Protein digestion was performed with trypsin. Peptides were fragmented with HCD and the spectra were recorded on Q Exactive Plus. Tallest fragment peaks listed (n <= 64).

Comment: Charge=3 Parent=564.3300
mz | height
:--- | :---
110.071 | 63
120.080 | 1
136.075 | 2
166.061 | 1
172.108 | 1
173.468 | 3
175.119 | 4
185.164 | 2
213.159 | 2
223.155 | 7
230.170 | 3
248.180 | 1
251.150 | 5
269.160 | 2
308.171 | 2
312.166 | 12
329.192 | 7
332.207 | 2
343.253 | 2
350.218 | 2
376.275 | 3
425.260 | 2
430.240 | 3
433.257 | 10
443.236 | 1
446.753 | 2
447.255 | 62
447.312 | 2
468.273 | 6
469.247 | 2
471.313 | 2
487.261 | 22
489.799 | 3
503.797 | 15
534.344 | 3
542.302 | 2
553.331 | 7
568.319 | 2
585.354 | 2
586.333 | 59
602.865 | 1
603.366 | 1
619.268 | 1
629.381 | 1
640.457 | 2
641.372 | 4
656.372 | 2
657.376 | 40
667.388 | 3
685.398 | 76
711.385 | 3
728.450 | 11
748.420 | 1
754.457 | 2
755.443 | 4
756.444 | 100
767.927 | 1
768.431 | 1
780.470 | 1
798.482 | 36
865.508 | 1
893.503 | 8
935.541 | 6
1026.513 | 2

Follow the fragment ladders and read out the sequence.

From precursor m/z 564.3300 and charge 3+, the neutral mass comes to 1689.968 Da.

y ladder as read from the C-terminus, with water plus a proton (19.018) as the base:
y1 175.119: +156.101 = R
y3 329.192: +154.073 = possibly G + P
y4 430.240: +101.048 = T
y5 487.261: +57.021 = G
y7 685.398: +198.137 = maybe V + V
y8 798.482: +113.084 = L/I
y9 935.541: +137.059 = H
Last y -> MH+ (whole peptide): 755.43 = a gap, not read here

b series, N-terminal end first, starting from the mass of a proton (1.007):
b1 343.253: +342.246 = L/I with the terminal +229.16
b2 471.313: +128.060 = Q
b3 586.333: +115.020 = D
b4 657.376: +71.043 = A
b5 756.444: +99.068 = V
b6 893.503: +137.059 = H

Result: [+229.1629]-LQDAVHL(198.137 Da)GT(154.073 Da)R, incomplete where a mass is shown. Any L could be I.

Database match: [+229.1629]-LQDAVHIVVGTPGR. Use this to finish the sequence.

Gap 198.137 -> VV (198.137)
Gap 154.073 -> PG (154.074)
Whole peptide: calculated 1689.973 Da, measured 1689.968.

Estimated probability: 0.99
Identified fragments: [(175.119, "y1+"), (329.192, "y3+"), (430.240, "y4+"), (487.261, "y5+"), (685.398, "y7+"), (798.482, "y8+"), (935.541, "y9+"), (468.273, "y9++"), (343.253, "b1+"), (471.313, "b2+"), (586.333, "b3+"), (657.376, "b4+"), (756.444, "b5+"), (893.503, "b6+"), (447.255, "b6++"), (503.797, "b7++"), (553.331, "b8++"), (602.865, "b9++"), (312.166, "y3-NH3+"), (469.247, "y5-H2O+"), (667.388, "y7-H2O+"), (780.470, "y8-H2O+"), (629.381, "a4+"), (728.450, "a5+"), (865.508, "a6+"), (185.164, "int(IV-CO)"), (213.159, "int(IV)"), (223.155, "int(HI-CO)"), (251.150, "int(HI)"), (308.171, "int(AVH)"), (350.218, "int(VHI)"), (110.071, "imm. H"), (230.170, "whole tag"), (603.366, "b9++ isotope")]